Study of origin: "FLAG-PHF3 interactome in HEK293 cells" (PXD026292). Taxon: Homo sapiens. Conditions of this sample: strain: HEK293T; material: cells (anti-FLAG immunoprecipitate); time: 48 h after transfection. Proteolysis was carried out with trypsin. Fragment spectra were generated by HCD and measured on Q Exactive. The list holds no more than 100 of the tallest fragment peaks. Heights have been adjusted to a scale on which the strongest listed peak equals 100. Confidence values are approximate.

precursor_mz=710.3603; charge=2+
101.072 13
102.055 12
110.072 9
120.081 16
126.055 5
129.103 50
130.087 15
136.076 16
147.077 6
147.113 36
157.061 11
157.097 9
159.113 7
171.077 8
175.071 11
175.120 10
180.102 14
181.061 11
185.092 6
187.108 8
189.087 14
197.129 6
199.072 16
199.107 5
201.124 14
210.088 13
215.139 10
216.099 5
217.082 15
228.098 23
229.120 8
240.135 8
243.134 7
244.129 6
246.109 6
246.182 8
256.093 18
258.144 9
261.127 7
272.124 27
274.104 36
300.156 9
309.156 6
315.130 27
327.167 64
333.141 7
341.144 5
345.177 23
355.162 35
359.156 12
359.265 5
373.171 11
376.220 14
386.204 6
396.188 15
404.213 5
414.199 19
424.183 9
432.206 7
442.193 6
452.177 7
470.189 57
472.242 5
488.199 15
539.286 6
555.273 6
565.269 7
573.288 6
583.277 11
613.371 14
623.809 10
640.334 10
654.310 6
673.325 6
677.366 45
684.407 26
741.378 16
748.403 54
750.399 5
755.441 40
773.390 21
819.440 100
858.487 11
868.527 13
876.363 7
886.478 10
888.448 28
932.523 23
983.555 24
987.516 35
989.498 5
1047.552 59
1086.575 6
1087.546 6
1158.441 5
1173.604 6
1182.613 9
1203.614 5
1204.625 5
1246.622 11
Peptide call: ESGVDIAAGNM(ox)LVK
Est. probability: 99%
Could also be: none close
Chemical formula: C59H102N16O22S
Error: -1.0 ppm
Cleavages seen: 10 of 13
Source protein: Trifunctional purine biosynthetic protein adenosine-3 (GART, P22102)
Organism: Homo sapiens
What each peak is:
- y1+, 147.113
- y2+, 246.182
- y3+, 359.265
- y6+, 677.366
- y7+, 748.403
- y8+, 819.440
- y9+, 932.523
- y10+, 1047.552
- b2+, 217.082
- b3+, 274.104
- b4+, 373.171
- b5+, 488.199
- y1-H2O+, 129.103
- y1-NH3+, 130.087
- y6-CH4SO+, 613.371
- y7-CH4SO+, 684.407
- y8-CH4SO+, 755.441
- y9-CH4SO+, 868.527
- y10-CH4SO+, 983.555
- b2-H2O+, 199.072
- b3-H2O+, 256.093
- b4-H2O+, 355.162
- b5-H2O+, 470.189
- b6-H2O+, 583.277
- b7-H2O+, 654.310
- a1+, 102.055
- a2+, 189.087
- a3+, 246.109
- a4+, 345.177
- internal-SGV, 244.129
- internal-GVD, 272.124
- internal-DIA, 300.156
- internal-SGVD, 359.156